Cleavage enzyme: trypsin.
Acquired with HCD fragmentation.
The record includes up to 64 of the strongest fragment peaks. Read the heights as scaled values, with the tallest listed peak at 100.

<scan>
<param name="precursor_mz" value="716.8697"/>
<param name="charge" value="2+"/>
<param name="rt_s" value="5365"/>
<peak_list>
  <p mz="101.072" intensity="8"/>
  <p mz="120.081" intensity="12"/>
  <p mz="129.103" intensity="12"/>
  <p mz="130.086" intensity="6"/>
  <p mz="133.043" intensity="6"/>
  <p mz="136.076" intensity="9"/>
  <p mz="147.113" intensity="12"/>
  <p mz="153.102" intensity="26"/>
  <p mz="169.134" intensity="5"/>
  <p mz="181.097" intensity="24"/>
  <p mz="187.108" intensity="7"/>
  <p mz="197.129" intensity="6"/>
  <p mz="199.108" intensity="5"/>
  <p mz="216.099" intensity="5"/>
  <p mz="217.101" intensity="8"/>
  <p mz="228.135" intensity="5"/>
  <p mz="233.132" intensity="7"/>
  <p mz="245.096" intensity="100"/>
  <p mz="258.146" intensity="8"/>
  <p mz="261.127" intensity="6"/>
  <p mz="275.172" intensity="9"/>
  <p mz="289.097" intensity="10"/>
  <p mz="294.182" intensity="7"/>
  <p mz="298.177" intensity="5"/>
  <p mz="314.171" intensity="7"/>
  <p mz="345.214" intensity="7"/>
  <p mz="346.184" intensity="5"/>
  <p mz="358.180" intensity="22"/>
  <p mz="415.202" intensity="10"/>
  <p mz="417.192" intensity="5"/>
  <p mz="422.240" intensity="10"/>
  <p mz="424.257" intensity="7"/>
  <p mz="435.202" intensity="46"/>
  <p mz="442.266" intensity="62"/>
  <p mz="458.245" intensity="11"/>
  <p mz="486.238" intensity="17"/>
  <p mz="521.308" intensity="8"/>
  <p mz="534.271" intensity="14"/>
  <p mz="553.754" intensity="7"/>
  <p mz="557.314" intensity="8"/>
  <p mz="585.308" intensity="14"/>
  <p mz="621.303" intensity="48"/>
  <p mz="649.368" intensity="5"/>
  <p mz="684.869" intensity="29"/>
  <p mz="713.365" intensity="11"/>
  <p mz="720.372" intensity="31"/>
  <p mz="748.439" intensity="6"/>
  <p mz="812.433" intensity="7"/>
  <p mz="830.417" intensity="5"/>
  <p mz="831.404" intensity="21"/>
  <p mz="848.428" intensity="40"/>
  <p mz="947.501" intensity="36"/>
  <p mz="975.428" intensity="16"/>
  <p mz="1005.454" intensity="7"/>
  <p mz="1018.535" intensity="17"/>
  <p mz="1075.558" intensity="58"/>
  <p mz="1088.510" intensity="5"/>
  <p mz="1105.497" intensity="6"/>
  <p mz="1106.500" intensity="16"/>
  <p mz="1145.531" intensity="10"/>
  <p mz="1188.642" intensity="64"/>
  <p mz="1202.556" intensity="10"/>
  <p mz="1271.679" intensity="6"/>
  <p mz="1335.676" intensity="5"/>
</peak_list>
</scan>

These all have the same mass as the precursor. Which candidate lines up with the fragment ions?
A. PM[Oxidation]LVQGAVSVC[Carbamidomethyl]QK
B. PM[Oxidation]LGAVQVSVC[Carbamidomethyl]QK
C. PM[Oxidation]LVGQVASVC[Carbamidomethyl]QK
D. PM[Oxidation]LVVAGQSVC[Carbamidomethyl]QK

Result: B, PM[Oxidation]LGAVQVSVC[Carbamidomethyl]QK. Matched b and y ions by option: 15 for A, 19 for B, 11 for C and 11 for D.

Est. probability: 99%
Ion assignments:
b_2: 245.096
y_11: 1188.642
y_10: 1075.558
y_5: 621.303
y_3: 435.202
y_7: 848.428
y_8: 947.501
y_6: 720.372
precursor-CH4SO(2+): 684.869
b_2-CH4SO: 181.097
b_3: 358.180
y_7-NH3: 831.404
b_5: 486.238
y_9: 1018.535
y_4: 534.271
b_6: 585.308
y_1-H2O: 129.103
y_1: 147.113
a_5: 458.245
b_7: 713.365
int(C[Carbamidomethyl]Q): 289.097
b_5-CH4SO: 422.240
b_4: 415.202
y_2: 275.172
a_6: 557.314
immonium Q: 101.072
y_2-NH3: 258.146
a_2: 217.101
b_6-CH4SO: 521.308
int(VS): 187.108
b_3-CH4SO: 294.182
b_8: 812.433
int(M[Oxidation]L-CO): 233.132
y_12-CH4SO: 1271.679
int(M[Oxidation]L): 261.127
y_1-NH3: 130.086
b_8-CH4SO: 748.439
immonium C(cam): 133.043
y_7-H2O: 830.417
int(VQ): 228.135
b_7-CH4SO: 649.368
y_12: 1335.676
y_3-H2O: 417.192